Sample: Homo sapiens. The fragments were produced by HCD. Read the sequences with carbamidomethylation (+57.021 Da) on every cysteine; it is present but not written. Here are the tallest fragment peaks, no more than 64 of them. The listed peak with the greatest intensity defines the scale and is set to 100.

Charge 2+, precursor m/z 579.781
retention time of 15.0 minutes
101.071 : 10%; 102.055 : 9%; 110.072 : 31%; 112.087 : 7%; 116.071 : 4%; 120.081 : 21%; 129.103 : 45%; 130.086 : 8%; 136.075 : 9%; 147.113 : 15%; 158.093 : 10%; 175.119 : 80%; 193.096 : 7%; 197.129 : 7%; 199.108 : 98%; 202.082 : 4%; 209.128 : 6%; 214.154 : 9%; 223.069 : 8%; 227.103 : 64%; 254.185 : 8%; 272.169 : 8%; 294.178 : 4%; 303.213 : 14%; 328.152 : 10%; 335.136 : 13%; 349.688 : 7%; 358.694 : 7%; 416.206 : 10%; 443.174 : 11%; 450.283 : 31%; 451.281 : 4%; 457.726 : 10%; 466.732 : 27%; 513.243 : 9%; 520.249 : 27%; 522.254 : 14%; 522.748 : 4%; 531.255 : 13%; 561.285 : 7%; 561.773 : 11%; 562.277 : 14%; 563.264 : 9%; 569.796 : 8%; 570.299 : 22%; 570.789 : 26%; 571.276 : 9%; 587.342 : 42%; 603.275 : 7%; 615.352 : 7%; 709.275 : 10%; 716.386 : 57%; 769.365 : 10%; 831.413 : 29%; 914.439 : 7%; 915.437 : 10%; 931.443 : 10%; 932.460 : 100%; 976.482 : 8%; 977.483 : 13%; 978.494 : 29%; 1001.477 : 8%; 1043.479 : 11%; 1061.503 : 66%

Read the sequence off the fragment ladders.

Since the precursor at m/z 579.781 has charge 2+, its neutral mass is 1157.547 Da.

y series, C-terminal end first, starting from the mass of water plus a proton (19.018):
y1 175.119: +156.101 = R
y2 303.213: +128.094 = K
y3 450.283: +147.070 = F
y4 587.342: +137.059 = H
y5 716.386: +129.044 = E
y6 831.413: +115.027 = D
y7 932.460: +101.047 = T
y8 1061.503: +129.043 = E
What is left from the last y ion to MH+: 97.05 = P

b ions read from the N-terminal end; the starting point is a proton (1.007):
b2 227.103: +226.096 = tentatively E + P, order unknown
b3 328.152: +101.049 = T
b4 443.174: +115.022 = D
b6 709.275: +266.101 = tentatively E + H, order unknown
(MH+ - H2O) less the final b ion: 431.27 = an open gap

Assigned peptide PETDEHFKR, theoretical mass 1157.547 Da.

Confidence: confident
Peaks accounted for: y7 932.460; a2 199.108; y1 175.119; y8 1061.503; b2 227.103; y5 716.386; y4 587.342; y3 450.283; imm. H 110.072; y6 831.413; y7(2+) 466.732; imm. F 120.081; y2 303.213; y8-18(2+) 522.254; y8(2+) 531.255; b4 443.174; b3 328.152; b6 709.275; y6(2+) 416.206; y1-17 158.093; y7-17 915.437; y7-18(2+) 457.726; imm. E 102.055; imm. R-17 112.087; y5-18(2+) 349.688; y5(2+) 358.694; y4(2+) 294.178